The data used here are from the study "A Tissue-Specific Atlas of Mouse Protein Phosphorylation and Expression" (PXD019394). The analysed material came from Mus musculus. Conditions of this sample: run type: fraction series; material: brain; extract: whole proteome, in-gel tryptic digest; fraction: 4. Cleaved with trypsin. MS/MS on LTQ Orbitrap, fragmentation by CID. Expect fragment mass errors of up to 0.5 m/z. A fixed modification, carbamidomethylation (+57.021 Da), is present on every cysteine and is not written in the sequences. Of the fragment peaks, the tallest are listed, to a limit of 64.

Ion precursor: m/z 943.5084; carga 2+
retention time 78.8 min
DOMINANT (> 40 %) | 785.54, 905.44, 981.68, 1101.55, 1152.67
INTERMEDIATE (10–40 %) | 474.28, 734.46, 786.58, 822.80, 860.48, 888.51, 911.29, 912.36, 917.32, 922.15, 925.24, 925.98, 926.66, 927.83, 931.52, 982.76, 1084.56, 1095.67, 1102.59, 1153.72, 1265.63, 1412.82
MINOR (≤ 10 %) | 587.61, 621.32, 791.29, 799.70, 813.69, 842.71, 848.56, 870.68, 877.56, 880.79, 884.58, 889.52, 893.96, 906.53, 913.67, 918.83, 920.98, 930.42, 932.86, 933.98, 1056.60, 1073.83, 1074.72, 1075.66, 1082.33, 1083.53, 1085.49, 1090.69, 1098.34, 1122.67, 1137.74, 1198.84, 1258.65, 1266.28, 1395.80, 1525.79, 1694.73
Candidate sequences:
1. LECFALGNPVPTILWR (prob. 99%)
Modifications: only the fixed ones; Chemical formula: C88H136N22O22S; Monoisotopic mass: 1884.9920 Da; Mass error: +5.4 ppm; Share of listed intensity explained: 68%; Bond coverage: 9 of 15; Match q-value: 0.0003
Fragment ions:
474.28  y3
785.54  y6
884.58  y7
981.68  y8
1095.67  y9
1152.67  y10
1265.63  y11
822.80  y14(2+)
621.32  b5
734.46  b6
791.29  b7
905.44  b8
1101.55  b10
1412.82  b13
1525.79  b14
888.51  b8-NH3
1083.53  b10-H2O
1084.56  b10-NH3
1395.80  b13-NH3
786.58  y6 iso1
889.52  b8-NH3 iso1
906.53  b8 iso1
982.76  y8 iso1
1085.49  b10-NH3 iso1
1102.59  b10 iso1
1153.72  y10 iso1